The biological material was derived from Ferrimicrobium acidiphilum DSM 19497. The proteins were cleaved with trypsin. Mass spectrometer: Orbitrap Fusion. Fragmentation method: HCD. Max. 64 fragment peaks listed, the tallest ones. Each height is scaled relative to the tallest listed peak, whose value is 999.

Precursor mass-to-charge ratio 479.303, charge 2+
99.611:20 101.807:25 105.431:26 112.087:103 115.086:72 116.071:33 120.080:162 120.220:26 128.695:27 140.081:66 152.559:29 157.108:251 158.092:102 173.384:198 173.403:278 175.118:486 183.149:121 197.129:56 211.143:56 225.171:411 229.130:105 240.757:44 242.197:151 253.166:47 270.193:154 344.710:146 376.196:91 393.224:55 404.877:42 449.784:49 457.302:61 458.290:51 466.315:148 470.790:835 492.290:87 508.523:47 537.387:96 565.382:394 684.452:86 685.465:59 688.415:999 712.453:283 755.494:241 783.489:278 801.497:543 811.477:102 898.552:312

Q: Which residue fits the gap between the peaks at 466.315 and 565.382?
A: The gap is 99.067, which matches valine (V), residue mass 99.068.

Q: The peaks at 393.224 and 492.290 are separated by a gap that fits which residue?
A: It works out to 99.066, which fits valine (V) (residue mass 99.068).

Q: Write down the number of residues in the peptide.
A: It contains 8 residues.

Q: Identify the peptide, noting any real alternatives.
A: RIPVVFAR
ID confidence: almost certain, 99%
Also possible: n/a

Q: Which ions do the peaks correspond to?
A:
  688.415 y6
  470.790 parent-17^2
  801.497 y7
  175.118 y1
  565.382 b5
  712.453 b6
  783.489 b7
  157.108 y1-18
  755.494 a7
  120.080 imm(F)
  270.193 b2
  242.197 a2
  466.315 b4
  344.710 y6^2
  183.149 int. IP-28
  229.130 y2-17
  112.087 imm(R-17)
  158.092 y1-17
  537.387 a5
  376.196 y3-17
  492.290 y4
  684.452 a6
  211.143 int. IP
  197.129 int. PV
  393.224 y3
  253.166 b2-17